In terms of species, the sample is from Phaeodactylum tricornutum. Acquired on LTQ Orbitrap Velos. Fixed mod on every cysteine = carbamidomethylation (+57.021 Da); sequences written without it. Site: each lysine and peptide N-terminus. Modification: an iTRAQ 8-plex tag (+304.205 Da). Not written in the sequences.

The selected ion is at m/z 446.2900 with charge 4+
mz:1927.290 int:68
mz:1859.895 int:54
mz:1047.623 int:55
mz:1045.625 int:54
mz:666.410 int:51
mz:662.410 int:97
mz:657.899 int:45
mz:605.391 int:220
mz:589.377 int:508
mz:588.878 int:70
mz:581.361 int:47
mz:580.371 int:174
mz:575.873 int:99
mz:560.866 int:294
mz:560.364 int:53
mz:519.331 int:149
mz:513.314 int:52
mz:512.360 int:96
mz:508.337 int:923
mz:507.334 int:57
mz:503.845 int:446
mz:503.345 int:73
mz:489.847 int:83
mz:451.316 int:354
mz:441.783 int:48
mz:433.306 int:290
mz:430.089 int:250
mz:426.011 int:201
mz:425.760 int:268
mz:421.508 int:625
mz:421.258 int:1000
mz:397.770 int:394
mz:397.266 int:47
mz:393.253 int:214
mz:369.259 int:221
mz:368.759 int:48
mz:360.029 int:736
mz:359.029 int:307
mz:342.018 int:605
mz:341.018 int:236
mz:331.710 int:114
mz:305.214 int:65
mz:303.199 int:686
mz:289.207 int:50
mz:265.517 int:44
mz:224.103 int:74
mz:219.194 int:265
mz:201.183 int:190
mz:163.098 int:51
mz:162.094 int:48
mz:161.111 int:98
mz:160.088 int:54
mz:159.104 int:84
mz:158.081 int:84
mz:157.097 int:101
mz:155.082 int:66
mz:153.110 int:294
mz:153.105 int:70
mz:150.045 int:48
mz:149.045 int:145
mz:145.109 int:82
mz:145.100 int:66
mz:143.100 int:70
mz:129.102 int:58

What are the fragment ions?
{"451.32": "y(1) +K", "508.34": "y(2) +G", "605.39": "y(3) +P", "303.20": "y(3)++", "662.41": "y(4) +G", "331.71": "y(4)++", "1045.63": "y(8)", "369.26": "b(1)++ +K", "397.77": "b(2)++ +G", "503.85": "b(4)++ +VL", "560.87": "b(5)++ +N", "589.38": "b(6)++ +G", "666.41": "b(8)++ +PG", "433.31": "y(1)-H2O", "580.37": "b(6)-H2O++", "657.90": "b(8)-NH3++", "441.78": "parent-H2O++++", "305.21": "cleaved tag"}

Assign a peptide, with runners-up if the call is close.
KGVLNGPGK - 0.99

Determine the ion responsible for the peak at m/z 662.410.
m/z 662.410 is labelled y(4), which refers to the last 4 residues (GPGK), charge 1+.

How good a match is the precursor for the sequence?
Calc. m/z 446.2896, error +1.0 ppm.

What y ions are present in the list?
y1, y2, y3, y4 and y8.

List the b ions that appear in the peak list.
b1, b2, b4, b5, b6 and b8.